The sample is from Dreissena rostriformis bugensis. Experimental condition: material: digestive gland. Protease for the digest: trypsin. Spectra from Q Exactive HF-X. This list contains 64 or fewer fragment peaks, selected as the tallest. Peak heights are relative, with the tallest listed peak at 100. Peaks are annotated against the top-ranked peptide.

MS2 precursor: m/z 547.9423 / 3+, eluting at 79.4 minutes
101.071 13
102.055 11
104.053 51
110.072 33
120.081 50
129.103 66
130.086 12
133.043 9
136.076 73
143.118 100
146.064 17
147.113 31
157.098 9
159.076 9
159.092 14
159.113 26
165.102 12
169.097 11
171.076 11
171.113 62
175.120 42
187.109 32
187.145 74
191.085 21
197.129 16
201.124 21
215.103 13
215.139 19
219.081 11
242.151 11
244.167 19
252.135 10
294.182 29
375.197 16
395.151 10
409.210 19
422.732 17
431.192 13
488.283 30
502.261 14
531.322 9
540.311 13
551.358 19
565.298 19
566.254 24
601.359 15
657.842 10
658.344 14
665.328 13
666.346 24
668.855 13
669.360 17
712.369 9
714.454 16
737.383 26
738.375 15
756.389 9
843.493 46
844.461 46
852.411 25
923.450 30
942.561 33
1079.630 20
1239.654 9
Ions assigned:
175.120  y1
375.197  y3
488.283  y4
601.359  y5
714.454  y6
843.493  y7
942.561  y8
1079.630  y9
540.311  y9++
1239.654  y10
668.855  y11++
712.369  y12++
219.081  b2
191.085  a2
395.151  internal PC[+57.0215]H
102.055  imm. E
104.053  imm. M
110.072  imm. H
133.043  imm. C(cam)
669.360  y11++ M+1
Proposed peptide: MSSPC[+57.0215]HVEIILAER
Posterior probability: 0.99
Mods: carbamidomethylation on C5
Chemical formula: C69H116N20O22S2
Monoisotopic mass: 1640.8014 Da
Mass error: +2.2 ppm
Intensity explained: 28%
Protein: Large ribosomal subunit protein uL22 (DPMN_110398, A0A9D4KBY9)
Termini: one end was not made by the enzyme